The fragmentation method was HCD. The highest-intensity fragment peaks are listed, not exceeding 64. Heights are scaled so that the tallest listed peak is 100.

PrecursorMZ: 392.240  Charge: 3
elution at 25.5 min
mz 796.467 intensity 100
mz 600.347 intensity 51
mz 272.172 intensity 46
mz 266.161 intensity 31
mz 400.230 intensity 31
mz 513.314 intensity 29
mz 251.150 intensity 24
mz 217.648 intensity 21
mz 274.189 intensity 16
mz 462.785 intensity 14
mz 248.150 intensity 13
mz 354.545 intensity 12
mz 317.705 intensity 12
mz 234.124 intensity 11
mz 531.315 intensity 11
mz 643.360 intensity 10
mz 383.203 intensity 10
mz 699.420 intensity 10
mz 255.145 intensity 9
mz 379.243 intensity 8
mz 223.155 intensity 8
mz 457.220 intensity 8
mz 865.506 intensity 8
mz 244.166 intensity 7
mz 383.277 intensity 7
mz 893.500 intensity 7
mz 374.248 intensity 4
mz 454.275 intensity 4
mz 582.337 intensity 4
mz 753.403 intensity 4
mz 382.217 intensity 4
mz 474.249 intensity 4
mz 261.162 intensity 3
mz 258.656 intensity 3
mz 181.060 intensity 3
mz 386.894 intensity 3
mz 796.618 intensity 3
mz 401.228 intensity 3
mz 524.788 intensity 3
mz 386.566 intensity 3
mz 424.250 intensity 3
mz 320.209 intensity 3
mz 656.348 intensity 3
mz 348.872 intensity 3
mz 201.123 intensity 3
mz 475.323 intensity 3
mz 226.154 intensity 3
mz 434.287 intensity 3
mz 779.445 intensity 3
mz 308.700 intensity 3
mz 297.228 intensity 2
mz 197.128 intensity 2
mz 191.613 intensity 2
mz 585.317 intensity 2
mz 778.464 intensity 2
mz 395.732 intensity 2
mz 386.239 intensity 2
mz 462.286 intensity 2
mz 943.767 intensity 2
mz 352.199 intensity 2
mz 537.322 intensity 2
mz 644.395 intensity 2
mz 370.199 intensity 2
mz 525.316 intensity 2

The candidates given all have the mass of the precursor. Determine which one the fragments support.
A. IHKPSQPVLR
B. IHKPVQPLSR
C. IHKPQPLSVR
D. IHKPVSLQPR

Candidate D: IHKPVSLQPR.

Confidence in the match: 99%
Fragment matches: 197.128 -> internal PV, 201.123 -> internal SL, 223.155 -> a2, 226.154 -> internal KP, 251.150 -> b2, 255.145 -> y2-NH3, 266.161 -> y7³⁺, 272.172 -> y2, 354.545 -> y9³⁺, 379.243 -> b3, 382.217 -> y3-H2O, 383.203 -> y3-NH3, 386.239 -> p-H2O³⁺, 386.566 -> p-NH3³⁺, 400.230 -> y3, 454.275 -> y8-NH3²⁺, 462.286 -> internal HKPV, 462.785 -> y8²⁺, 513.314 -> y4, 531.315 -> y9²⁺, 582.337 -> y5-H2O, 600.347 -> y5, 699.420 -> y6, 778.464 -> y7-H2O, 779.445 -> y7-NH3, 796.467 -> y7